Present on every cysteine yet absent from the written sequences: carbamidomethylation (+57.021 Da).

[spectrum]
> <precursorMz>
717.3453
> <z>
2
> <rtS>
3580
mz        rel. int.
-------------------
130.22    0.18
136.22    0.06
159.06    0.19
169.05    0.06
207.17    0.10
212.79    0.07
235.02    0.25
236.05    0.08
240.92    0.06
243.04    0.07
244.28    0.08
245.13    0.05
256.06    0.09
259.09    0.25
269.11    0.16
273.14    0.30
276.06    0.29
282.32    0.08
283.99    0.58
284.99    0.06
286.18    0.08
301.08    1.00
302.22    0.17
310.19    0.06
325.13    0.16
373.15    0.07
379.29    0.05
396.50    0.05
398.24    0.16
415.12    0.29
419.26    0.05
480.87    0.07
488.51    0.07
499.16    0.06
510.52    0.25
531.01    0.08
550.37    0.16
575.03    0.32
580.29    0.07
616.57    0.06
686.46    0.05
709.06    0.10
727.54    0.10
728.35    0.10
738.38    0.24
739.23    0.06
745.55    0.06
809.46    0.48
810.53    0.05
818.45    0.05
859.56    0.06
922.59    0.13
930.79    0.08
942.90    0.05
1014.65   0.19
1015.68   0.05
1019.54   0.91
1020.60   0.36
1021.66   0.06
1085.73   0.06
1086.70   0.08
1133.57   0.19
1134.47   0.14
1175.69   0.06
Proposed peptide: NWNPIAYSPDTR
P(correct): 0.99
Not ruled out: nothing close
Formula: C64H92N18O20 | Mass error: +1.8 ppm | Matched intensity: 63% | Cleavages seen: 7 of 11 | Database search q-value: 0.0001 | Order not fixed by the main ion series: N1-W2, S8-D10, T11-R12
Fragment ions:
136.22: immonium Y
159.06: immonium W
259.09: y2-NH3
273.14: a2
276.06: y2
283.99: b2-NH3
301.08: b2
373.15: y3-H2O
398.24: b3-NH3
415.12: b3
510.52: y9²⁺
575.03: y5
738.38: y6
739.23: y6 iso1
809.46: y7
810.53: y7 iso1
859.56: b7
922.59: y8
1019.54: y9
1020.60: y9 iso1
1133.57: y10
1134.47: y10 iso1

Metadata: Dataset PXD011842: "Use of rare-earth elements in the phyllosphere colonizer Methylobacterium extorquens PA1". Species of origin: Methylorubrum extorquens PA1. The study examines how rare-earth elements such as La3+ regulate methanol dehydrogenases and other proteins in the phyllosphere bacterium Methylobacterium extorquens PA1. Proteomes of bacteria recovered from Arabidopsis thaliana leaves (in planta) were compared with those of bacteria grown on plates, and La3+-regulated proteins were identified in defined media. Recorded for this sample: strain: PA1; material: bacterial cells; setting: in planta (Arabidopsis thaliana phyllosphere). Digested with trypsin. Tandem mass spectra were obtained on Orbitrap Fusion by means of HCD fragmentation. The fragment scans are low resolution (about ±0.5 m/z).